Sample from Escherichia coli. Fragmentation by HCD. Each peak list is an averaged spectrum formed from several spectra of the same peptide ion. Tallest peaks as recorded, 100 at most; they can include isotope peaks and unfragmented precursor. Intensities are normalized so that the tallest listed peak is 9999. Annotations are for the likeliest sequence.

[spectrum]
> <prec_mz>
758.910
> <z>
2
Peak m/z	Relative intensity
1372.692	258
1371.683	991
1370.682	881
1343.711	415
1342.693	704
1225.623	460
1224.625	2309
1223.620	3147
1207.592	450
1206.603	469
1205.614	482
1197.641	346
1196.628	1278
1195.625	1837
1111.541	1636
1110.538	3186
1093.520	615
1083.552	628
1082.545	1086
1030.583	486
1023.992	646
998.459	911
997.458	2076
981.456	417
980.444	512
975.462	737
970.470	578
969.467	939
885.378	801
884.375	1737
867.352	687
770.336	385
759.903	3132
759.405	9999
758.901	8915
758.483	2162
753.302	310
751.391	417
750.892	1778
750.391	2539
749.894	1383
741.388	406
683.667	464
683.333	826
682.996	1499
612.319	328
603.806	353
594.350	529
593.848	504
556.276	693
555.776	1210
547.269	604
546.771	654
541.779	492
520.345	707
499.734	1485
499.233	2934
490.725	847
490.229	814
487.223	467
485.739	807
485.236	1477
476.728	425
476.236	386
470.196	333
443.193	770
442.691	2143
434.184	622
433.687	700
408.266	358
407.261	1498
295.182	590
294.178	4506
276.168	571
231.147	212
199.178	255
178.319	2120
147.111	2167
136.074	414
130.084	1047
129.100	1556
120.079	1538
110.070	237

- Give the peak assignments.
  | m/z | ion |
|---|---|
| 147.111 | y1 +K |
| 294.178 | y2 +F |
| 407.261 | y3 +L |
| 520.345 | y4 +L |
| 1030.583 | y9 |
| 593.848 | y10^2 +R |
| 487.223 | b4 |
| 770.336 | b7 +PGE |
| 884.375 | b8 +N |
| 442.691 | b8^2 |
| 997.458 | b9 +I |
| 499.233 | b9^2 |
| 1110.538 | b10 +L |
| 555.776 | b10^2 |
| 1223.620 | b11 +L |
| 612.319 | b11^2 |
| 1370.682 | b12 +F |
| 129.100 | y1-H2O |
| 130.084 | y1-NH3 |
| 276.168 | y2-H2O |
| 470.196 | b4-NH3 |
| 753.302 | b7-NH3 |
| 867.352 | b8-NH3 |
| 433.687 | b8-H2O^2 |
| 980.444 | b9-NH3 |
| 490.229 | b9-H2O^2 |
| 490.725 | b9-NH3^2 |
| 1093.520 | b10-NH3 |
| 546.771 | b10-H2O^2 |
| 1205.614 | b11-H2O |
| 603.806 | b11-NH3^2 |
| 969.467 | a9 |
| 1082.545 | a10 |
| 1195.625 | a11 |
| 1342.693 | a12 |
| 749.894 | p-H2O^2 |
| 750.391 | p-NH3^2 |
| 758.901 | p^2 |
| 120.079 | imm. F |
| 295.182 | y2 M+1 |
| 408.266 | y3 M+1 |
| 434.184 | b8-H2O^2 M+1 |
| 443.193 | b8^2 M+1 |
| 499.734 | b9^2 M+1 |
| 547.269 | b10-H2O^2 M+1 |
| 556.276 | b10^2 M+1 |
| 594.350 | y10^2 M+1 |
| 750.892 | p-NH3^2 M+1 |
| 751.391 | p-NH3^2 M+2 |
| 759.405 | p^2 M+1 |
| 759.903 | p^2 M+2 |
| 885.378 | b8 M+1 |
| 970.470 | a9 M+1 |
| 981.456 | b9-NH3 M+1 |
| 998.459 | b9 M+1 |
| 1083.552 | a10 M+1 |
| 1111.541 | b10 M+1 |
| 1196.628 | a11 M+1 |
| 1197.641 | a11 M+2 |
| 1206.603 | b11-H2O M+1 |
| 1207.592 | b11-H2O M+2 |
| 1224.625 | b11 M+1 |
| 1225.623 | b11 M+2 |
| 1343.711 | a12 M+1 |
| 1371.683 | b12 M+1 |
| 1372.692 | b12 M+2 |

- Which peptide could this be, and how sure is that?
  #1 QSDRPGENILLFK (confidence 0.99)